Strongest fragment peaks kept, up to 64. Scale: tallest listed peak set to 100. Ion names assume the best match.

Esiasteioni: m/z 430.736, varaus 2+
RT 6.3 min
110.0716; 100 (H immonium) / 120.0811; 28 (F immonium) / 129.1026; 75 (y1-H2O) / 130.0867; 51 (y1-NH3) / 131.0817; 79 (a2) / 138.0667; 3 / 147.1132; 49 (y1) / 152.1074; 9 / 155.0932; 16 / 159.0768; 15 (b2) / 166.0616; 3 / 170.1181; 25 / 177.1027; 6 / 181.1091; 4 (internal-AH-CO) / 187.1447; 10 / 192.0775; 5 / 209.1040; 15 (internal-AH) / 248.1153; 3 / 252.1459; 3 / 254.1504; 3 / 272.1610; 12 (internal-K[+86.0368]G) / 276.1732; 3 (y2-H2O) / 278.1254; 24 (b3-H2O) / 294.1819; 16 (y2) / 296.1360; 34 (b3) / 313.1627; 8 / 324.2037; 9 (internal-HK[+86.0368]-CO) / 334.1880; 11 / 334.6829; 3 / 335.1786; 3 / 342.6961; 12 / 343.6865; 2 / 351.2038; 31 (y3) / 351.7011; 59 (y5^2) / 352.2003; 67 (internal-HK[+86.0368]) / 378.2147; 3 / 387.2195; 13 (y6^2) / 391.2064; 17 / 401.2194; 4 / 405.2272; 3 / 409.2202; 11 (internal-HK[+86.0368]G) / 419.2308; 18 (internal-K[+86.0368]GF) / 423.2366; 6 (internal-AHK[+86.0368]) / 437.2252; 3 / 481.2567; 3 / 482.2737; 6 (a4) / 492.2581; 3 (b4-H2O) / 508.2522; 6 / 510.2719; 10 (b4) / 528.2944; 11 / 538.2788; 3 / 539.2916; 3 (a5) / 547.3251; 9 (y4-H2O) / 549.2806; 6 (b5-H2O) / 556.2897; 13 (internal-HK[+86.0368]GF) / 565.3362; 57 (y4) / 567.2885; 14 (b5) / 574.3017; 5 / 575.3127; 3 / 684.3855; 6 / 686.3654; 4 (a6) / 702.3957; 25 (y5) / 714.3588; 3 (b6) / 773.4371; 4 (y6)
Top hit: SAHK[+86.0368]GFK (prob. 90%)
Modified residues: hydroxyisobutyrylation on K4 | Formula: C39H61N11O11 | Intensity explained: 82% | Backbone bonds with an ion: 6 of 6 | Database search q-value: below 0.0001

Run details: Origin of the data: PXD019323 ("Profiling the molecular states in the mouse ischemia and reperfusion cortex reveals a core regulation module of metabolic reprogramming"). The sample under study is from Mus musculus. Digestion was done with trypsin. Run on Q Exactive Plus, fragmented with HCD.